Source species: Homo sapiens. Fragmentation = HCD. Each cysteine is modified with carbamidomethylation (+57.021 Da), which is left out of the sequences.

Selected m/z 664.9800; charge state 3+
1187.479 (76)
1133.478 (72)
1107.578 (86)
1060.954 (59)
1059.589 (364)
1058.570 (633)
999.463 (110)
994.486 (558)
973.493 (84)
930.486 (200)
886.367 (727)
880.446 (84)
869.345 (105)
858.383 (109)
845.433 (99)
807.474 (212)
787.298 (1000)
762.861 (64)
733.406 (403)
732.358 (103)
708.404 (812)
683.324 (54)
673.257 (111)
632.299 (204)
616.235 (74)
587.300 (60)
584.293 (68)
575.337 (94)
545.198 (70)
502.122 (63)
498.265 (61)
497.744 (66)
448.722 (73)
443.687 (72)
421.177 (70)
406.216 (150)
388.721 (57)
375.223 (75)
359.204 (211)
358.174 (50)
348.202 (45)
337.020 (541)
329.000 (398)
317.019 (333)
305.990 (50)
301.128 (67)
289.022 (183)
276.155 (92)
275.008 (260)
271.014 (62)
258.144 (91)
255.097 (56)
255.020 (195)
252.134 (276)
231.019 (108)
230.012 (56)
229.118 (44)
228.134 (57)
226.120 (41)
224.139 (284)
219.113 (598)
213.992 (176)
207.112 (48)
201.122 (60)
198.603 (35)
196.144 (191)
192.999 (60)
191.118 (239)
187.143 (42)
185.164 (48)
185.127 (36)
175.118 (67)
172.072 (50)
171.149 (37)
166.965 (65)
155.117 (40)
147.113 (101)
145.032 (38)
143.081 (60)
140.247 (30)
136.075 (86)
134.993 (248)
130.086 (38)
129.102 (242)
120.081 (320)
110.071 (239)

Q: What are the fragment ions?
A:
147.113,y1 +K
276.155,y2 +E
375.223,y3 +V
575.337,y5 +SI
733.406,y7 +GT
880.446,y8 +M[+15.9949]
994.486,y9 +N
497.744,y9++
1107.578,y10 +L
301.128,b2 +HY
545.198,b4 +DE
616.235,b5 +A
673.257,b6 +G
787.298,b7 +N
886.367,b8 +V
443.687,b8++
129.102,y1-H2O
130.086,y1-NH3
258.144,y2-H2O
930.486,y9-CH4SO
869.345,b8-NH3
110.071,Imm-H
136.075,Imm-Y

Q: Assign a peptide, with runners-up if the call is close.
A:
#1 HYDEAGNVLNM[+15.9949]GTSIVEK (firm)

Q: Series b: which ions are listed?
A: b2, b4, b5, b6, b7 and b8.

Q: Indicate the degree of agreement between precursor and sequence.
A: Since the calculated m/z is 664.9826, the error works out to -3.9 ppm.

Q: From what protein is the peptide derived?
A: Beta,beta-carotene 15,15'-dioxygenase (BCO1, Q9HAY6), residues 174 to 191.